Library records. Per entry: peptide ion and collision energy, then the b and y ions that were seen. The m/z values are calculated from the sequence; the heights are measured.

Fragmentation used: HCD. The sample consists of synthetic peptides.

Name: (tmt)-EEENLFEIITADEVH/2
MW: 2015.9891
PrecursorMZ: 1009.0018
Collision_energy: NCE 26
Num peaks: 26
156.077 100 y1
255.145 34 y2
359.213 4 b1
384.188 15 y3
488.255 5 b2
499.215 14 y4
570.252 11 y5
671.299 27 y6
731.341 4 b4
784.384 13 y7
844.425 14 b5
897.468 9 y8
991.493 16 b6
1026.510 4 y9
1120.536 27 b7
1173.579 4 y10
1233.620 35 b8
1286.663 2 y11
1346.704 31 b9
1400.706 2 y12
1447.752 8 b10
1518.789 3 b11
1529.748 2 y13
1633.816 5 b12
1762.858 9 b13
1861.927 11 b14

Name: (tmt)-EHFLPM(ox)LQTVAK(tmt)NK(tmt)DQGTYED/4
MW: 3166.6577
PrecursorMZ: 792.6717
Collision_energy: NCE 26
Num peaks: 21
322.174 29 b3++
378.716 21 b4++
427.242 9 b5++
496.272 32 b2
500.760 32 b6++
557.302 6 b7++
621.331 6 b8++
643.340 47 b3
712.278 3 y6
756.424 100 b4
804.754 62 y17+++
819.469 3 b15+++
828.436 6 y10++
842.449 3 y18+++
863.954 18 y11++
913.488 21 y12++
964.012 35 y13++
1028.042 24 y14++
1084.584 24 y15++
1158.101 6 y16++
1206.628 9 y17++

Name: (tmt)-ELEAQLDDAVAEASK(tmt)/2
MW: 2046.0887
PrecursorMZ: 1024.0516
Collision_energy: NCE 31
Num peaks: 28
359.213 62 b1
376.276 46 y1
463.308 58 y2
472.297 46 b2
534.345 77 y3
601.339 100 b3
663.387 44 y4
672.377 52 b4
734.425 82 y5
800.435 86 b5
833.493 34 y6
904.530 100 y7
913.519 38 b6
1019.557 71 y8
1028.546 73 b7
1134.584 51 y9
1143.573 89 b8
1214.610 39 b9
1247.668 43 y10
1313.679 49 b10
1375.727 29 y11
1384.716 20 b11
1446.764 42 y12
1513.758 23 b12
1575.806 20 y13
1584.795 13 b13
1671.828 4 b14
1688.890 15 y14

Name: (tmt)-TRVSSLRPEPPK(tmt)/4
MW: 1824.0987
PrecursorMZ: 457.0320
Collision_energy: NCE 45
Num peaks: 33
237.168 7 y2++
244.163 25 b2++
285.694 9 y3++
293.697 2 b3++
331.218 11 b1
337.213 3 b4++
343.884 4 b7+++
376.276 73 y1
380.729 28 b5++
413.913 1 y9+++
419.249 10 b9+++
437.271 18 b6++
451.600 6 b10+++
473.328 100 y2
476.793 1 y6++
483.951 1 b11+++
487.319 2 b2
515.322 5 b7++
533.335 4 y7++
563.848 2 b8++
570.381 32 y3
576.851 3 y8++
620.367 23 y9++
628.370 5 b9++
669.901 3 y10++
673.419 1 b4
676.896 1 b10++
699.424 2 y4
725.422 7 b11++
760.451 6 b5
796.477 4 y5
873.536 8 b6
952.578 1 y6